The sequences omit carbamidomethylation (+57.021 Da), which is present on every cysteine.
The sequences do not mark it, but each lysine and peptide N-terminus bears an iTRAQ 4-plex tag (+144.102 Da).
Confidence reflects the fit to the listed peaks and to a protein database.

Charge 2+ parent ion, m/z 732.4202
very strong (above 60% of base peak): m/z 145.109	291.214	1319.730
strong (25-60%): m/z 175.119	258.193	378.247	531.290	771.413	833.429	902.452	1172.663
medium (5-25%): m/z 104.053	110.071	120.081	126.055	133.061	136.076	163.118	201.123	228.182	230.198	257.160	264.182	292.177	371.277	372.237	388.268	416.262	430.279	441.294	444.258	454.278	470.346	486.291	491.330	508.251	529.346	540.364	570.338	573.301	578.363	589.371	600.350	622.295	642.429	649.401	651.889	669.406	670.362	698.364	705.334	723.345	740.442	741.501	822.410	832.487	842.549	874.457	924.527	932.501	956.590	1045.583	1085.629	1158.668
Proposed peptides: {"FSENTVIVGVVR": "confident"}
Modifications: only the fixed ones
Share of listed intensity explained: 32%
Bond coverage: 9 of 11
Protein's organism: Mus musculus
Assignments:
ion	m/z
y(1)	175.119
y(4)	430.279
y(5)	529.346
y(6)	642.429
y(7)	741.501
y(8)	842.549
y(9)	956.590
y(10)	1085.629
y(11)	1172.663
b(1)	292.177
b(3)	508.251
b(4)	622.295
b(5)	723.345
b(6)	822.410
y(2)-NH3	257.160
b(5)-H2O	705.334
a(1)	264.182
F immonium	120.081
intact tag	145.109

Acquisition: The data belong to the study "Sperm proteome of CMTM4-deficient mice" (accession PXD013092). Taxonomy: Mus musculus. Experimental condition: material: sperm; itraq mix: Cmtm4 knockout and wild type. The peptides come from proteins digested with trypsin. The instrument in this experiment was Q Exactive.